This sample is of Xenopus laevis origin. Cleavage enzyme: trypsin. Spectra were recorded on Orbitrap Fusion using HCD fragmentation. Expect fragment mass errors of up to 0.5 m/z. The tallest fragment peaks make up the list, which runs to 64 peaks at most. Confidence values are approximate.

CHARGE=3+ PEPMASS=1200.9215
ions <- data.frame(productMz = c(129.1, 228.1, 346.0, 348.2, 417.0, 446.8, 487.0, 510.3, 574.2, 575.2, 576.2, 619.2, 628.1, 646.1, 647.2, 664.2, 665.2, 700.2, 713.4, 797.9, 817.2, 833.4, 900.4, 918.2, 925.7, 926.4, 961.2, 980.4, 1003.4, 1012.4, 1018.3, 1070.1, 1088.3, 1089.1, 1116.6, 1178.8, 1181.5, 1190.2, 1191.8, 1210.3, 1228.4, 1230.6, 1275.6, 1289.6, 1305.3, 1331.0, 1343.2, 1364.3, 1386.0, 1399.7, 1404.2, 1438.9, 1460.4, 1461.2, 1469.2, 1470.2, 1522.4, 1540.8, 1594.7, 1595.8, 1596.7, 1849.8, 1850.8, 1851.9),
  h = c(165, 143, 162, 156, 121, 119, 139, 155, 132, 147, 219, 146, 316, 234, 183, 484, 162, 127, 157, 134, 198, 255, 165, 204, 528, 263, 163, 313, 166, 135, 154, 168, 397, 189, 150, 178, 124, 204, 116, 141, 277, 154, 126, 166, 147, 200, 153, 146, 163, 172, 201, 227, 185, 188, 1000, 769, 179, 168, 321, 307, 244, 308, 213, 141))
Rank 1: GTSFEAAPASGGSASSDTVAPSAPVGLSEWLHQSLTK
Est. probability: 90%
Competing matches: n/a
Molecular formula: C156H242N42O56 | Error: +1.3 ppm | Cleavages seen: 11 of 36 | Order taken from the database: G1-F4, E5-A7, P8-V19, P21-S22, P24-L27, W30-L31, Q33-K37
Peaks accounted for:
129.1	y(1)-H2O
575.2	b(6)-H2O
576.2	y(5)
646.1	b(7)-H2O
664.2	b(7)
665.2	b(7) iso1
713.4	y(6)
797.9	y(14)^2
833.4	y(15)^2
925.7	y(17)^2
961.2	y(18)^2
1012.4	y(8)
1070.1	y(33)^3
1228.4	y(10)
1230.6	b(28)^2
1275.6	y(25)-H2O^2
1469.2	y(30)^2
1594.7	y(14)
1595.8	y(14) iso1
1849.8	y(17)
1850.8	y(17) iso1